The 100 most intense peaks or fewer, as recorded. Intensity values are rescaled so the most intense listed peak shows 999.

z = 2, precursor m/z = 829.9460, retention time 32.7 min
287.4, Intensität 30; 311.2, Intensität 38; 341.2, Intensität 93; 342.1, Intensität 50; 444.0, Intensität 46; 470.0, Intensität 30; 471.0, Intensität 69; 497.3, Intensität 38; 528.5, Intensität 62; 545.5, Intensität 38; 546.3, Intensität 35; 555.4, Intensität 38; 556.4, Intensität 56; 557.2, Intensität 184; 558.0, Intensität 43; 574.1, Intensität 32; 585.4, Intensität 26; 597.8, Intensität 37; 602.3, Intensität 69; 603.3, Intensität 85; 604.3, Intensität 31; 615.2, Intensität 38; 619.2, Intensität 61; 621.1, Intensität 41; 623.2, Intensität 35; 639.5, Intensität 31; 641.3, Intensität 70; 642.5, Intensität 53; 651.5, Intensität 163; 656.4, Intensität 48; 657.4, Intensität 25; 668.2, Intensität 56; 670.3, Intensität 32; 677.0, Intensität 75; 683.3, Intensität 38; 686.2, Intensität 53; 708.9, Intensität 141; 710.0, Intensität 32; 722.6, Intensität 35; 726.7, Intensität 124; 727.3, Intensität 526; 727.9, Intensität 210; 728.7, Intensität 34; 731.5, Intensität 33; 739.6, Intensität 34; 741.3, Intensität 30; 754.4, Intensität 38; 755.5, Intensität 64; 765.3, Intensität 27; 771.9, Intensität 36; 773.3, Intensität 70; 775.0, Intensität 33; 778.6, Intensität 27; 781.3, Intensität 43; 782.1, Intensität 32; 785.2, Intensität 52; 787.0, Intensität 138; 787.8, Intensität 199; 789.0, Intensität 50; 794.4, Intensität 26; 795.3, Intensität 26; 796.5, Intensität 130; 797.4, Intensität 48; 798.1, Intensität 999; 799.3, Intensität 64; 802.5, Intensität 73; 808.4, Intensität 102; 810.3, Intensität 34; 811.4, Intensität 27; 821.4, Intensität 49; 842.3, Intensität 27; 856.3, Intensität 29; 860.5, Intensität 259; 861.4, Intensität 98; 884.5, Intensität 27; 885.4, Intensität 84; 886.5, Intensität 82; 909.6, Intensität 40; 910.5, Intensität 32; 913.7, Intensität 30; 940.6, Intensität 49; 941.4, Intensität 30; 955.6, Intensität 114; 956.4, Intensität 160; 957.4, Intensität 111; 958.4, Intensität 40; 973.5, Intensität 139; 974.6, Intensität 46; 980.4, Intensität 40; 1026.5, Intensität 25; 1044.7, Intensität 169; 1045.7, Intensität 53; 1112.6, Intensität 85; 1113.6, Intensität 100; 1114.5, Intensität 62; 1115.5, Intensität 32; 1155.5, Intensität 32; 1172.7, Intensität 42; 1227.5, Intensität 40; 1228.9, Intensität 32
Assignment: IEDEQALGM[Oxidation]QLQK[Label:13C(6)]K[Label:13C(6)]
Assignment confidence: very strong, 99%
Next best: none in contention
Formula: C57[13C]12H119N19O25S
Calculated mass: 1657.8748 Da
Matched intensity: 27%
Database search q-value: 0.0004
Residues whose order the peaks leave open: I1-E2, L11-Q12
Peak annotations: y2 +K[Label:13C(6)]K[Label:13C(6)] (287.4); y4 +LQ (528.5); y5 +Q (656.4); y7 +GM[Oxidation] (860.5); y8 +L (973.5); y9 +A (1044.7); y10 +Q (1172.7); y11 2+ +E (651.5); y12 2+ +D (708.9); b5 (615.2); b6 +A (686.2); b8 +LG (856.3); y5-NH3 (639.5); y8-H2O (955.6); y8-NH3 (956.4); b6-H2O (668.2); b7-H2O (781.3); b10-H2O (1113.6); b11-NH3 (1227.5); y5 isotope (657.4); y7 isotope (861.4); y8-NH3 isotope (957.4); y8 isotope (974.6); y9 isotope (1045.7)

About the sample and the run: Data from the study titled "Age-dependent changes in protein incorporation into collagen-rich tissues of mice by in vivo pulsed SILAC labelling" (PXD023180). The sample comes from Mus musculus. Conditions of this sample: treatment: pulsed SILAC heavy lysine diet. Protein digestion was performed with trypsin. The fragmentation method was CID. Low-resolution MS/MS; allow 0.5 m/z on fragment masses.